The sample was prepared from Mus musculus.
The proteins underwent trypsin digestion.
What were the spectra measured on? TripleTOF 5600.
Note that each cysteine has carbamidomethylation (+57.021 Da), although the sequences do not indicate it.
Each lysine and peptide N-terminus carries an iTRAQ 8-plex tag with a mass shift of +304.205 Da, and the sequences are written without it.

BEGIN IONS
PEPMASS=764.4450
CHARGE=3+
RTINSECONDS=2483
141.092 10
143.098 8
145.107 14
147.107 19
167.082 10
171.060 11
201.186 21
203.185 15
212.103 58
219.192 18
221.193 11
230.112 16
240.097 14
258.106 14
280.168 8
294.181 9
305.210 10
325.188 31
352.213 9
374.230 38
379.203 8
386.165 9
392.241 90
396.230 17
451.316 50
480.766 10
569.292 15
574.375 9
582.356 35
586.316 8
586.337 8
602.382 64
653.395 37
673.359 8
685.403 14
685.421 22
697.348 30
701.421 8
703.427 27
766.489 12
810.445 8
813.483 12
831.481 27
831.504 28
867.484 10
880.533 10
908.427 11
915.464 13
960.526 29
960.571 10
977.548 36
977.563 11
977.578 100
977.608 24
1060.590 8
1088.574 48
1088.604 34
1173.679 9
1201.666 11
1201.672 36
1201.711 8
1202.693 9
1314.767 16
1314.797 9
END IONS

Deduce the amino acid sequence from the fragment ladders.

The precursor ion (m/z 764.4450, charge 3+) has a neutral mass of 2290.313 Da.

y series read C-terminus first; origin at water plus a proton (19.018):
y1 451.316: +432.298 = K(+304.21)
y2 582.356: +131.040 = M
y3 653.395: +71.039 = A
y4 766.489: +113.094 = L/I
y5 880.533: +114.044 = N
y6 977.578: +97.045 = P
Taking the last y ion from MH+ leaves 1313.74 = a gap, left open

b series | from N-terminus | start H+ (1.007):
b1 392.241: +391.234 = S with the terminal +304.21
b3 602.382: +210.141 = perhaps L/I + P (order unknown)
b4 703.427: +101.045 = T
b5 831.481: +128.054 = Q
b6 960.526: +129.045 = E
b7 1088.574: +128.048 = Q
b8 1201.672: +113.098 = L/I
b9 1314.767: +113.095 = L/I

Partial sequence: S{210.141}TQEQLLPNLAMK. L stands for leucine or isoleucine, which have the same mass.

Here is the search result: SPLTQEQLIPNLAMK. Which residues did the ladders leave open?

PL weighs 210.137, for the gap of 210.141.
The whole peptide comes to 2290.318 Da, against 2290.313 measured.

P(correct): 99%
Peak assignments: 212.103 = PN internal; 230.112 = TQ internal; 240.097 = QE-H2O internal; 258.106 = QE internal; 305.210 = tag ion; 325.188 = IPN internal; 386.165 = QEQ internal; 392.241 = b1+; 451.316 = y1+; 569.292 = PLTQE internal; 574.375 = a3+; 582.356 = y2+; 602.382 = b3+; 653.395 = y3+; 685.421 = b4-H2O+; 697.348 = PLTQEQ internal; 703.427 = b4+; 766.489 = y4+; 813.483 = b5-H2O+; 831.481 = b5+; 880.533 = y5+; 960.526 = b6+; 977.578 = y6+; 1060.590 = a7+; 1088.574 = b7+; 1173.679 = a8+; 1201.672 = b8+; 1314.767 = b9+